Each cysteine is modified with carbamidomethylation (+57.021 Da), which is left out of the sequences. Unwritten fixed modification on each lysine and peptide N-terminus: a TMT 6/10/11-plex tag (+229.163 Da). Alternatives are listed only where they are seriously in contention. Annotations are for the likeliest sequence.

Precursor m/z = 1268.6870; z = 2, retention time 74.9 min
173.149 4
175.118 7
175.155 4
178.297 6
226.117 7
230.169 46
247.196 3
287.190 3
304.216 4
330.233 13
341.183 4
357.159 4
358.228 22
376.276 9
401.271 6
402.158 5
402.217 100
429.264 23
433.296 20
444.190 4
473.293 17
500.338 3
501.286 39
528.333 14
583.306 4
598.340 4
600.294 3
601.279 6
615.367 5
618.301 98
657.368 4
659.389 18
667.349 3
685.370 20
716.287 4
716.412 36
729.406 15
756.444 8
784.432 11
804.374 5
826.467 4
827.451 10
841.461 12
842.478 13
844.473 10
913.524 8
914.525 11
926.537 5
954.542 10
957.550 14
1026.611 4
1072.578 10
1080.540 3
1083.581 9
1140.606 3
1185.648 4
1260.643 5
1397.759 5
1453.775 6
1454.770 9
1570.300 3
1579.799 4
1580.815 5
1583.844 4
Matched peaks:
376.28,y1
433.30,y2
659.39,y4
716.41,y5
844.47,y6
957.55,y7
1072.58,y8
1185.65,y9
1453.78,y12
287.19,b1
402.22,b2
501.29,b3
598.34,b4
685.37,b5
784.43,b6
841.46,b7
954.54,b8
1083.58,b9
1140.61,b10
1579.80,b14
826.47,y6-H2O
827.45,y6-NH3
667.35,b5-H2O
473.29,a3
756.44,a6
341.18,int(PSVG)
583.31,int(PSVGLE)
230.17,whole tag
1454.77,y12 iso1
1580.82,b14 iso1
Peptide call: GDVPSVGLEGPNIDLQGPEGK (confidence 0.99)
Modifications: only the fixed ones
Formula: C105[13C]8H184N26[15N]2O37
Matched intensity: 58%
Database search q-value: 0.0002
Protein: AHNAK nucleoprotein (Ahnak, E9Q616)
Protein positions: 4990-5010
Organism: Mus musculus
Residues whose order the peaks leave open: P11-N12, P18-E19

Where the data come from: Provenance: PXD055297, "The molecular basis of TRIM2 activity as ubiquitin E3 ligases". Organisms in this study: Homo sapiens and Mus musculus. Sample conditions: method: TMT isobaric labelling, high pH reversed-phase fractionation, nanoLC-MS/MS DDA; fraction: fraction 10. For digestion, trypsin was used. Fragmentation was carried out by HCD.